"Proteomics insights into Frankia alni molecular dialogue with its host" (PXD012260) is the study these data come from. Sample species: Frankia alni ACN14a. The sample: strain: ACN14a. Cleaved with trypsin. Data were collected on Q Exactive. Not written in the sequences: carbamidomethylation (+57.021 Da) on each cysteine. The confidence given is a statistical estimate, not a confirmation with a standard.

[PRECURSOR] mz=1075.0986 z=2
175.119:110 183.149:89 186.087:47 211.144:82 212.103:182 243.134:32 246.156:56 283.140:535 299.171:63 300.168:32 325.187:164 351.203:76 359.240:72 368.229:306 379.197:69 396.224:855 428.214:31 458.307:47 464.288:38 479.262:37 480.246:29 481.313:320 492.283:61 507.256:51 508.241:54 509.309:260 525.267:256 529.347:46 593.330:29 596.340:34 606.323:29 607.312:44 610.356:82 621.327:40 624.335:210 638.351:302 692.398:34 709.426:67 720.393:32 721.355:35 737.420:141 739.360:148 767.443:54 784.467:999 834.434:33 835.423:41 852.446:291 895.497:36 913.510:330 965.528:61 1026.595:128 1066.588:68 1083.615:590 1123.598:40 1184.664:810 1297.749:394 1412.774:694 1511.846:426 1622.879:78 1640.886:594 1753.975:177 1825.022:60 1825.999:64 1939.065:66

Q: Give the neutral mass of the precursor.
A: The value is 2148.183 Da, the product of (m/z − 1.00728) and 2.

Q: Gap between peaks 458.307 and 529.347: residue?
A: The match is alanine (A): gap 71.040, residue mass 71.037.

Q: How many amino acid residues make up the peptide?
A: 21 residues long.

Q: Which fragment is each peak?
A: y1 175.119; y2 246.156; y3 359.240; y4 458.307; y5 529.347; y8 784.467; y9 913.510; y10 1026.595; y11 1083.615; y12 1184.664; y13 1297.749; y14 1412.774; y15 1511.846; y16 1640.886; y17 1753.975; y18 1825.022; y19 1939.065; b2 211.144; b3 325.187; b4 396.224; b5 509.309; b6 638.351; b7 737.420; b8 852.446; b9 965.528; b11 1123.598; y8-NH3 767.443; y9-H2O 895.497; y16-H2O 1622.879; b4-NH3 379.197; b5-NH3 492.283; b6-NH3 621.327; b7-NH3 720.393; b8-H2O 834.434; b8-NH3 835.423; a2 183.149; a4 368.229; a5 481.313; a6 610.356; a7 709.426; internal NA 186.087; internal PN 212.103; internal IE 243.134; internal PNA 283.140; internal NAI 299.171; internal NAIE 428.214; internal PNAIE 525.267; internal PNAIEV 624.335

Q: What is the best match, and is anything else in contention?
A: LPNAIEVDITGLEPGTAVLAR - 99%

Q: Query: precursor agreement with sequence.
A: m/z calculated: 1075.0968. Resulting error: +1.7 ppm.

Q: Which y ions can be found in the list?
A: y1, y2, y3, y4, y5, y8, y9, y10, y11, y12, y13, y14, y15, y16, y17, y18 and y19.

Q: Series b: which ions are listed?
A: b2, b3, b4, b5, b6, b7, b8, b9 and b11.